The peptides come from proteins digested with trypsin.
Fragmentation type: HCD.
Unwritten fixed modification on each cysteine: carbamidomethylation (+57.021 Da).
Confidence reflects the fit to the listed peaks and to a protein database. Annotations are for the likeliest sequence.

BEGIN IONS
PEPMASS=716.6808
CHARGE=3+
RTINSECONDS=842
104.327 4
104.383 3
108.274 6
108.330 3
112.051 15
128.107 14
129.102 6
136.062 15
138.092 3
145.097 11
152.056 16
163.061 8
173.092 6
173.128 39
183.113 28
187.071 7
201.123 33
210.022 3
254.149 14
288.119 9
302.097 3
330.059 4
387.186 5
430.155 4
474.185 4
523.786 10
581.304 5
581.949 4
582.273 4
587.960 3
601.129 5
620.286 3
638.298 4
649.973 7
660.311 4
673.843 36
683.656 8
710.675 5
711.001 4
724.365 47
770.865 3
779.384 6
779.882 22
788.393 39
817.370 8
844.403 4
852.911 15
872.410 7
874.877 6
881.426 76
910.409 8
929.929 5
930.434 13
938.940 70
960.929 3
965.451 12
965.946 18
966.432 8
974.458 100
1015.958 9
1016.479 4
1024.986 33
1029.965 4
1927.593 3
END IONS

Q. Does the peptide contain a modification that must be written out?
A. No modification to report.

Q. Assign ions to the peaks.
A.
523.786: y9^2
581.304: y10^2
673.843: y12^2
724.365: y13^2
788.393: y14^2
852.911: y15^2
881.426: y16^2
938.940: y17^2
974.458: y18^2
649.973: y18^3
1024.986: y19^2
683.656: y19^3
201.123: b2
387.186: b4
965.946: b18^2
129.102: y1-H2O
779.384: y14-H2O^2
779.882: y14-NH3^2
844.403: y15-NH3^2
872.410: y16-H2O^2
929.929: y17-H2O^2
930.434: y17-NH3^2
965.451: y18-H2O^2
1016.479: y19-NH3^2
183.113: b2-H2O
254.149: b3-H2O
173.128: a2
710.675: p-H2O^3
711.001: p-NH3^3
145.097: TA-CO internal
173.092: TA internal
187.071: AD internal
288.119: TAD internal
302.097: DGE internal
430.155: DGEQ internal

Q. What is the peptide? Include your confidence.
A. VTADGEQTGQDAERTNTRAK
Probability: 99%
Next best: none found